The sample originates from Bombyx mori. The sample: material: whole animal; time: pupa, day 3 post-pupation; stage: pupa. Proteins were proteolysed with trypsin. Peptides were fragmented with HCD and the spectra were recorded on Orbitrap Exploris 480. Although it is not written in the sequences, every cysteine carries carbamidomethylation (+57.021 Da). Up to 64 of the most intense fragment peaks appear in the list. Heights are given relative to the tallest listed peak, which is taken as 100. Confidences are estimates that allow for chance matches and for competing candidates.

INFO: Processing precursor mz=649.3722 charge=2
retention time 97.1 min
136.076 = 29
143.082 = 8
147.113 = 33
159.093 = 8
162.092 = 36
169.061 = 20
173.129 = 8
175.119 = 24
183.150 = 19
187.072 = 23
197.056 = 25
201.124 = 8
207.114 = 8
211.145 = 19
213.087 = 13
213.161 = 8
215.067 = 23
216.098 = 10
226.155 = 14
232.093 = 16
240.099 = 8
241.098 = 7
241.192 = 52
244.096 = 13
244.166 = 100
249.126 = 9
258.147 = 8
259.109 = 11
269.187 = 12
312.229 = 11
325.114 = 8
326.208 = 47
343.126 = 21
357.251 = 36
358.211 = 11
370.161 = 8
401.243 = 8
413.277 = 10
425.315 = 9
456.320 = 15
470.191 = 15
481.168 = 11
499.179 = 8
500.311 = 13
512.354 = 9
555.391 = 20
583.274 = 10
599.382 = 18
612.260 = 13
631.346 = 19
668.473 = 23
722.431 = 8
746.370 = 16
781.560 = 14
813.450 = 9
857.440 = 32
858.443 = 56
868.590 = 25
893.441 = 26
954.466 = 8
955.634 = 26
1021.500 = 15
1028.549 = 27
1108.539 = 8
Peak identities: 244.166 is y2, 357.251 is y3, 147.113 is y1, 197.056 is b2-H2O, 868.590 is y8, 668.473 is y6, 215.067 is b2, 187.072 is a2, 343.126 is b3, 555.391 is y5, 456.320 is y4, 781.560 is y7, 226.155 is y2-H2O, 612.260 is b6-H2O, 312.229 is internal IVV, 413.277 is internal SLIV, 425.315 is internal LIVV, 401.243 is internal SSLI, 499.179 is b5-H2O, 325.114 is b3-H2O
Call: (+42.01)-GDQSSLIVVLPK, probability 0.80 or another sequence or form, probability 0.20
Measured neutral mass: 1296.730 Da